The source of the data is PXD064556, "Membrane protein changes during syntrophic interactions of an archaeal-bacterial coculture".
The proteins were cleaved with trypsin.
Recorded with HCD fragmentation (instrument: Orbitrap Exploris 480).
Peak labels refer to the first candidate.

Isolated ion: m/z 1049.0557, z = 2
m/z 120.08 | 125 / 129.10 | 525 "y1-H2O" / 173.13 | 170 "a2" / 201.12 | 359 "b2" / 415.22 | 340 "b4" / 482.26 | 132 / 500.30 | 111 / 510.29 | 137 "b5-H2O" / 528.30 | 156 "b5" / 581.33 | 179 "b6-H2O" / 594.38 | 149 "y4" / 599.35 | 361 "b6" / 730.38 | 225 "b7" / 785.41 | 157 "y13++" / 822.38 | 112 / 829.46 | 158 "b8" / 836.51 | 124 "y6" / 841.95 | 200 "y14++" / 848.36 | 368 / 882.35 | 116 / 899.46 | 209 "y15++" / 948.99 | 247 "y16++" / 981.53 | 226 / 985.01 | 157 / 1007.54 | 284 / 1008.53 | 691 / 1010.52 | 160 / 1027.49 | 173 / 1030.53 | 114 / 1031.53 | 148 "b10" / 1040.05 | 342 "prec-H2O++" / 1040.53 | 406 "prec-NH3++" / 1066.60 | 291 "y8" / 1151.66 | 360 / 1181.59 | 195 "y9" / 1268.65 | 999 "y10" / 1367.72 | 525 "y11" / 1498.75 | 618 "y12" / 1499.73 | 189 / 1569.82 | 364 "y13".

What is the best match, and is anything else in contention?
SLVDLAMVSDTELEKYRK (secure, 99%)

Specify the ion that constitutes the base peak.
The m/z 1268.65 peak is y10, meaning the last 10 residues (SDTELEKYRK), charge 1+.

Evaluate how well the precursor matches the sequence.
The calculated m/z is 1049.0485, so the error is +6.9 ppm.

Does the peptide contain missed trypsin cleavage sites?
Missed cleavage count: 2; located after K15 and R17.

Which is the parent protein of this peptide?
Type 2 DNA topoisomerase 6 subunit B (top6B, Q6LYK2, Methanococcus maripaludis), residues 412 to 429.